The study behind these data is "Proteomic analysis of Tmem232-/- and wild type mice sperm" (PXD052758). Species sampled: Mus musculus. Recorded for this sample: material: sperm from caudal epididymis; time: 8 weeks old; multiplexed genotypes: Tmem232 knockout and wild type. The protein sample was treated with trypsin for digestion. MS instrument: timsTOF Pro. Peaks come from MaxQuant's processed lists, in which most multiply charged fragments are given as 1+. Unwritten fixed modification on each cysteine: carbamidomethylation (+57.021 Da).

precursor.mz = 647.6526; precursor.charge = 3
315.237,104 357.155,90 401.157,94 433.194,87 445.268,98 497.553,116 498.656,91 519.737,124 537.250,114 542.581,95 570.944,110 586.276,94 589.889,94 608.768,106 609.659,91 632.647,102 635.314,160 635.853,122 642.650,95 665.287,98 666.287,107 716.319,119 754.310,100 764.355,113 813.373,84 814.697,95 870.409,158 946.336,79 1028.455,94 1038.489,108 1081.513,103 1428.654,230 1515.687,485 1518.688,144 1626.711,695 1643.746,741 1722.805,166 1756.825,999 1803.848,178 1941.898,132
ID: AILQSVYECIEKACEK
Probability correct: 90%
Monoisotopic mass: 1939.9383 Da
Explained intensity: 55%
Protein match: glycerol kinase (Gykl1, Q8C635)
Location: 59-74
Fragment assignments: 635.314 y5+, 764.355 y6+, 665.287 y10++, 1428.654 y11+, 1515.687 y12+, 1643.746 y13+, 1756.825 y14+, 586.276 y14+++, 1626.711 y13-NH3+, 813.373 y13-H2O++, 870.409 y14-NH3++